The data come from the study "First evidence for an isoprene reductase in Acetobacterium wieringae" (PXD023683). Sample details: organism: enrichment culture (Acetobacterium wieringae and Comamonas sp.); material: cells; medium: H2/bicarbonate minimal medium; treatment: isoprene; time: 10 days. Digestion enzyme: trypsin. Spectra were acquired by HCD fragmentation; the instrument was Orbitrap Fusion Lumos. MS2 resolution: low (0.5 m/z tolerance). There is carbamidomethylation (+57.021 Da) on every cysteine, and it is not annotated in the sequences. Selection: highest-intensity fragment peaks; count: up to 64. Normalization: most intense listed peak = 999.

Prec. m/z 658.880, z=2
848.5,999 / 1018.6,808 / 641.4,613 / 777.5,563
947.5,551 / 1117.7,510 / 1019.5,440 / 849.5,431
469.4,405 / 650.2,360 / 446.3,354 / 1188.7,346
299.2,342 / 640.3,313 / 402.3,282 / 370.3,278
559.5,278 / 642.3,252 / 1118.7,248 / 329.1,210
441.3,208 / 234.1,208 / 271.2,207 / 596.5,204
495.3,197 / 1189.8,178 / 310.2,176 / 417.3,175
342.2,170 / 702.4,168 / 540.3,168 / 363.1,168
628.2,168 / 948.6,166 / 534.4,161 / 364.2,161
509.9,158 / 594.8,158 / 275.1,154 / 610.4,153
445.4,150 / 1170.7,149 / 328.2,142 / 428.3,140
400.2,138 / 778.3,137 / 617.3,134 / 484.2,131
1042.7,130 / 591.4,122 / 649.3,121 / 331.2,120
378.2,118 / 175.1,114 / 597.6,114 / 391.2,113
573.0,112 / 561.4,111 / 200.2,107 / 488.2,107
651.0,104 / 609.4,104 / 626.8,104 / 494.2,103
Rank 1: KAVAVAGETSQKK (firm)
Chemical formula: C56H101N17O19 | Measured neutral mass: 1315.745 Da | Order not shown by the fragments: G7-E8, T9-Q11
Assignments:
848.5  y8+
1018.6  y10+
777.5  y7+
947.5  y9+
1117.7  y11+
1019.5  y10+ 13C
849.5  y8+ 13C
469.4  b5+
650.2  prec-H2O++
1188.7  y12+
299.2  b3+
370.3  b4+
559.5  y11++
1118.7  y11+ 13C
441.3  a5+
271.2  a3+
1189.8  y12+ 13C
342.2  a4+
540.3  b6+
948.6  y9+ 13C
509.9  y10++
275.1  y2+
1170.7  b12+
778.3  y7+ 13C
1042.7  b11+
591.4  y5+
200.2  b2+